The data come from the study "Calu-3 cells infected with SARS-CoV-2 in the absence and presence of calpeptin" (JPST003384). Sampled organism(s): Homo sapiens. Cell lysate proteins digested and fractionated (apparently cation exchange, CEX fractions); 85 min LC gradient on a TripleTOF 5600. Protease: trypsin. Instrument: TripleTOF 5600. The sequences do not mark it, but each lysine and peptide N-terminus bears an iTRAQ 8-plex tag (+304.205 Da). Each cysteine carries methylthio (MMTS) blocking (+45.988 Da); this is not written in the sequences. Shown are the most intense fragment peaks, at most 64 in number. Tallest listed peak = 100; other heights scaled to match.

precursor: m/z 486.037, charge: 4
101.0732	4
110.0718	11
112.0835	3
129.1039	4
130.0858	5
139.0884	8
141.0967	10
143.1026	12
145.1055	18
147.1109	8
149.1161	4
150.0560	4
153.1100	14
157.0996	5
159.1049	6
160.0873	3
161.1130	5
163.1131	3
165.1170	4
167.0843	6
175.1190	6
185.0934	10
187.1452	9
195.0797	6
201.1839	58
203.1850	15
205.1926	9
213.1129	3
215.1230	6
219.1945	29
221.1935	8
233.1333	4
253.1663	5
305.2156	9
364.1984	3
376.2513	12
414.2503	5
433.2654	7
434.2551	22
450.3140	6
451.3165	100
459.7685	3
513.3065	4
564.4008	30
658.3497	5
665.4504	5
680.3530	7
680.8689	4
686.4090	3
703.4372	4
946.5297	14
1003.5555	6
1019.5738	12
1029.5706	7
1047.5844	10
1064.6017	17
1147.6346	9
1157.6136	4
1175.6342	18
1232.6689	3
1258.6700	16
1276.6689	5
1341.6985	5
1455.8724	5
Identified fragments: 451.3165 y1, 564.4008 y2, 665.4504 y3, 434.2551 b1, 703.4372 b3, 946.5297 b5, 1047.5844 b6, 1175.6342 b7, 1276.6689 b8, 686.4090 b3-NH3, 1029.5706 b6-H2O, 1157.6136 b7-H2O, 1258.6700 b8-H2O, 680.3530 b9-H2O^2, 1019.5738 a6, 1147.6346 a7
Rank 1: ELRENTQTTIK
How sure: confident
Competing matches: none in contention
Molecular formula: C69[13C]14H145N23[15N]2O27
Share of listed intensity explained: 40%
Bonds covered: 8 of 10
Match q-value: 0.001
Species: Homo sapiens
Observed mass: 1940.119 Da